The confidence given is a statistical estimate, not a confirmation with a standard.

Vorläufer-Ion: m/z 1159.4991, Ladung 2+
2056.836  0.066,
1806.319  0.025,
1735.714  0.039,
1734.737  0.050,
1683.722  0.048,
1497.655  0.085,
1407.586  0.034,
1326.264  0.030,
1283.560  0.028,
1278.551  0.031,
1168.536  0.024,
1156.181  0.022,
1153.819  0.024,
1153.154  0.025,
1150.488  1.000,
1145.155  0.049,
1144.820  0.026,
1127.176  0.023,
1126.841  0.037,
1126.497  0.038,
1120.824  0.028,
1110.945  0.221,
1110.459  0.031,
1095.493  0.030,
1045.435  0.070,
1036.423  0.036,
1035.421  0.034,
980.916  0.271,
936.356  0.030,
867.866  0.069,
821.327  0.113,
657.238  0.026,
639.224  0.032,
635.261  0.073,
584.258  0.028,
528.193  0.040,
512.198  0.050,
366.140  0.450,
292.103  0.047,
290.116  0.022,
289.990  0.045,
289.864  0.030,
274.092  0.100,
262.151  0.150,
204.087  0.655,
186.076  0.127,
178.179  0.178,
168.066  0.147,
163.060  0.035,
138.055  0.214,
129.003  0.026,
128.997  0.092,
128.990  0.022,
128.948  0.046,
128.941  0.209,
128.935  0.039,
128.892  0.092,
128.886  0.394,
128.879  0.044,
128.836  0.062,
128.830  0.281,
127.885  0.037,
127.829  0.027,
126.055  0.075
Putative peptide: EVEPEPTEEKDVDADEEDSR
Est. probability: 99%
Also possible: none
Calculated mass: 2316.9717 Da
Mass error: +5.1 ppm
Intensity explained: 34%
Order not shown by the fragments: E1-V2, P4-E5, P6-E8, A14-D15, E16-D18, S19-R20
Peaks accounted for:
| m/z | ion |
|---|---|
| 262.15 | y2 |
| 635.26 | y5 |
| 821.33 | y7 |
| 936.36 | y8 |
| 1035.42 | y9 |
| 1278.55 | y11 |
| 1407.59 | y12 |
| 1734.74 | y15 |
| 867.87 | y15++ |
| 980.92 | y17++ |
| 1045.44 | y18++ |
| 584.26 | b5 |
| 1168.54 | b10 |
| 1283.56 | b11 |
| 1497.66 | b13 |
| 1683.72 | b15 |
| 2056.84 | b18 |
| 1036.42 | y18-H2O++ |
| 1150.49 | prec-H2O++ |

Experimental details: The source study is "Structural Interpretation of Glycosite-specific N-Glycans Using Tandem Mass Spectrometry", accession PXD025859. The sample: organism: Mus musculus; material: brain; treatment: untreated; extract: MAX glycopeptide enrichment. Proteolysis: trypsin. Fragment spectra were generated by HCD and measured on Orbitrap Fusion Lumos.